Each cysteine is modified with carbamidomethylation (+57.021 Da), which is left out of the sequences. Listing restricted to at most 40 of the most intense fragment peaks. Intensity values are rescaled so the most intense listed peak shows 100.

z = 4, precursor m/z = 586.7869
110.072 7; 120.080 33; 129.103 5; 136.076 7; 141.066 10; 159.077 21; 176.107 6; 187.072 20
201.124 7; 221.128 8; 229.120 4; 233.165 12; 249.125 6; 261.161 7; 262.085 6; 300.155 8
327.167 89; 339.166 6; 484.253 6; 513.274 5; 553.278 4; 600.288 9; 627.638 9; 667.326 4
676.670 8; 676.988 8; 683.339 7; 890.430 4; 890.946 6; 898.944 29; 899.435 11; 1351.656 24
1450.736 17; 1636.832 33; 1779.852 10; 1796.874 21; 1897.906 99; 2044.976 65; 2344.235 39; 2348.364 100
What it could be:
1) GEIFTCSVVHEALHNHHTQK | 90%
Formula: C101H154N32O31S
Theoretical neutral mass: 2343.1178 Da
Mass error: +0.3 ppm
Cleavages seen: 8 of 19
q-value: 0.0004
Termini: one end was not made by the enzyme
Peak identities: Imm-H at 110.07; Imm-F at 120.08; y1-H2O at 129.10; a2 at 159.08; b2 at 187.07; int. FT-CO at 221.13; int. IF-CO at 233.17; int. FT at 249.13; int. IF at 261.16; int. TC at 262.09; b3 at 300.16; y12 3+ at 484.25; y4 at 513.27; y11-H2O 2+ at 667.33; y15-NH3 2+ at 890.43; y15 2+ at 898.94; y11 at 1351.66; y12 at 1450.74; y14 at 1636.83; y15-NH3 at 1779.85; y15 at 1796.87; y16 at 1897.91; y17 at 2044.98

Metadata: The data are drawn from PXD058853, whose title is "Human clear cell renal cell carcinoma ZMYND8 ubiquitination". Organism of origin: Homo sapiens. Conditions of this sample: strain: HEK293T; material: cell lysate immunoprecipitate; genotype: overexpression of tagged ZMYND8, ubiquitin and SPOP. The digest was prepared with trypsin. MS instrument: LTQ Orbitrap Elite. The software merged each recognised isotope cluster into one peak at charge 1.